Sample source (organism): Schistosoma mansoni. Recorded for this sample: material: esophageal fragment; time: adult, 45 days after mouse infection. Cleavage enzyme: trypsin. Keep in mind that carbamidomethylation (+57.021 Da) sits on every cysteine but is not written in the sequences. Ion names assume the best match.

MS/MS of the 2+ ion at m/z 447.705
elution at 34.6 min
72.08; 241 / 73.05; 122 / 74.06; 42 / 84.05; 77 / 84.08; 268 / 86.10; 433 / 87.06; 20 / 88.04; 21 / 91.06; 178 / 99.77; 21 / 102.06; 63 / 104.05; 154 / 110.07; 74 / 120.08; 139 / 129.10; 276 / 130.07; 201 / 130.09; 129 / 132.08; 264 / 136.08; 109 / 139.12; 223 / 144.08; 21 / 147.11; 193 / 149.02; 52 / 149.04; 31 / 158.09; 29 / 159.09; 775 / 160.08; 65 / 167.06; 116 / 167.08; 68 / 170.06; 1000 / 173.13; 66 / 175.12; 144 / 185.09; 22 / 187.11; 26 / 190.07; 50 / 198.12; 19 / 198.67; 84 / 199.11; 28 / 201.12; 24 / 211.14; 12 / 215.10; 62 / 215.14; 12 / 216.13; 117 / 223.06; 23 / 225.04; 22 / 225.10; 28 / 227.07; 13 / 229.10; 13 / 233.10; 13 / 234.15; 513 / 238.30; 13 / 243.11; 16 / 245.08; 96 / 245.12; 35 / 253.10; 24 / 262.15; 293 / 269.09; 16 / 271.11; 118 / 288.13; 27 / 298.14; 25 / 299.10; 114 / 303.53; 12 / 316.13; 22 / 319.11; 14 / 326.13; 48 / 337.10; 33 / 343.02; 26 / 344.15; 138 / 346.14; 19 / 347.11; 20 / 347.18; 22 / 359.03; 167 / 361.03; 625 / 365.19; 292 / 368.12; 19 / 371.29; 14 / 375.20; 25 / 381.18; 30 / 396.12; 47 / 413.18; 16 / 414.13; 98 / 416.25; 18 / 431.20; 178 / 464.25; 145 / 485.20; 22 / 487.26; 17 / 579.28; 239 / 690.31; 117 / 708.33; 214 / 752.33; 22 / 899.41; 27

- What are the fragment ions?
  147.11 is y1, 234.15 is y2, 365.19 is y3, 464.25 is y4, 579.28 is y5, 708.33 is y6, 316.13 is b2, 129.10 is y1-H2O, 130.09 is y1-NH3, 216.13 is y2-H2O, 347.18 is y3-H2O, 690.31 is y6-H2O, 288.13 is a2, 326.13 is int(EDV-H2O), 344.15 is int(EDV), 346.14 is int(DVM), 72.08 is Imm-V, 84.05 is Imm-E-H2O, 84.08 is Imm-K-NH3, 88.04 is Imm-D, 102.06 is Imm-E, 104.05 is Imm-M, 159.09 is Imm-W

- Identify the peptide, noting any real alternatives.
  WEDVMSK (0.99)

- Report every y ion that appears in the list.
  y1, y2, y3, y4, y5 and y6.

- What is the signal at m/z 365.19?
  That peak, m/z 365.19, is y3: the last 3 residues (MSK), charge 1+.

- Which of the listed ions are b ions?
  b2.

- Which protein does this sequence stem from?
  Clathrin light chain (G4VQS3), residues 28 to 34.